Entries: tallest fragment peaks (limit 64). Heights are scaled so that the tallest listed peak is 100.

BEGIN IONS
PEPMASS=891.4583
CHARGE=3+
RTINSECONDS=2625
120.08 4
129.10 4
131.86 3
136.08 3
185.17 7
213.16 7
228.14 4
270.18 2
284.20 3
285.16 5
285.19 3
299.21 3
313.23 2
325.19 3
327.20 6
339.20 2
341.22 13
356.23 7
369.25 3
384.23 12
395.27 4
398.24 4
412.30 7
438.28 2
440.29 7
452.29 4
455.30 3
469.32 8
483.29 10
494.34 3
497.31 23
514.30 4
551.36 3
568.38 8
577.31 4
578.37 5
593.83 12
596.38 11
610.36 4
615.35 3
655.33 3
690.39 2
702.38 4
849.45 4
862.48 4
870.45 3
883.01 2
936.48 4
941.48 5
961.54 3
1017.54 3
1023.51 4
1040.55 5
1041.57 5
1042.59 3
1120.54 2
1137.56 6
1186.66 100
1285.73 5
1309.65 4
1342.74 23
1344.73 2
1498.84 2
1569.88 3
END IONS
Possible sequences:
1) FANISKENIYEILNSSFSTPEIR, probability 90%
Intensity explained: 11%
Bonds covered: 9 of 22
Observed mass: 2671.353 Da
Peak labels:
y4 514.30
y5 615.35
y6 702.38
y7 849.45
y8 936.48
y9 1023.51
y10 1137.56
b9 1017.54
b11 1309.65
b11^2 655.33
y10-17 1120.54
immonium F 120.08
immonium Y 136.08
Likely co-fragmented peptide: IVAGVGVPQVTAIMEAVK (2+, m/z 891.52): b2 213.16, b3 284.20, b4 341.22, b5 440.29, b6 497.31, y5 577.31, b7 596.38, y6 690.39, y8 862.48, y9 961.54, y11 1186.66, y12 1285.73, y13 1342.74, y15 1498.84, y16 1569.88

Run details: Species in the dataset: Nitratidesulfovibrio vulgaris str. Hildenborough and Methanococcus maripaludis S2. Stationary-phase cells pelleted, washed, sonicated in Tris; 100 µg protein reduced, alkylated and trypsin-digested by protein aggregation capture; peptides analysed by EASY nanoLC1000 with Orbitrap Exploris 480 MS/MS, label-free. Sample conditions: material: whole cells; medium: CCMA medium, anaerobic, 37 °C; time: stationary phase. Peptides were produced with trypsin as the protease. Spectra were recorded on Orbitrap Exploris 480 using HCD fragmentation.